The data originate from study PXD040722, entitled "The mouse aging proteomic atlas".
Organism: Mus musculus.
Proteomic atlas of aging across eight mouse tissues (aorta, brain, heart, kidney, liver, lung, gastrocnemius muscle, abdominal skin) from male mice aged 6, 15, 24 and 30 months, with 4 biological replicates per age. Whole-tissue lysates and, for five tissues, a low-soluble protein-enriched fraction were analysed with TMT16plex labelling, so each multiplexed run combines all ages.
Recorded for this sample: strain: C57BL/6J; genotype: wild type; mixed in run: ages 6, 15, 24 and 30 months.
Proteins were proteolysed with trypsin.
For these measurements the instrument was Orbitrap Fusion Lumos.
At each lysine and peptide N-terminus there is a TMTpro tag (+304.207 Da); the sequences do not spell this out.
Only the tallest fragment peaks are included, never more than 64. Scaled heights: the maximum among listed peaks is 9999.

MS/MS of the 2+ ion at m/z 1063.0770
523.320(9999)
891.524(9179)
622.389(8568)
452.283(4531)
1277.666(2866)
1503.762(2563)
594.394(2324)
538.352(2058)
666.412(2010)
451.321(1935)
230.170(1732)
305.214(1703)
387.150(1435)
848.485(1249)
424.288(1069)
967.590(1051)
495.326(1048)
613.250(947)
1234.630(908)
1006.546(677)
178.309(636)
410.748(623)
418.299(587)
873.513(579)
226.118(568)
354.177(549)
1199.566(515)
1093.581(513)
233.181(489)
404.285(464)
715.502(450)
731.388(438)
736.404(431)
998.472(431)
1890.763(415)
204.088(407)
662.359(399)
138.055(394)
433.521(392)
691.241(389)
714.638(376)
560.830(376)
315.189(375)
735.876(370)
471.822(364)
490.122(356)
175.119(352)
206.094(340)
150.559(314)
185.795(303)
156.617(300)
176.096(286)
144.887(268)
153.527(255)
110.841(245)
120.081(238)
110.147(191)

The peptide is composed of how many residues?
14 residues.

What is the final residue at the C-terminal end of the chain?
K, that is, lysine.

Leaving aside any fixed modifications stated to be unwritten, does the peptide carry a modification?
Negative.

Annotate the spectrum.
523.320 b2; 891.524 y5; 622.389 b3; 452.283 b1; 1277.666 y9; 1503.762 y11; 594.394 a3; 538.352 y2; 666.412 y3; 451.321 y1; 305.214 cleaved tag; 387.150 int PSSD; 848.485 b5; 424.288 a1; 495.326 a2; 613.250 int PEPSSD; 1234.630 b9; 1006.546 y6; 873.513 y5-H2O; 226.118 int PQ; 354.177 int PQQ; 1093.581 y7; 120.081 immonium F

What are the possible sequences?
FAVPEPSSDPQQSK
Est. probability: 0.99

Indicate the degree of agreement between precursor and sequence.
Calc. m/z 1063.0747, error +2.2 ppm.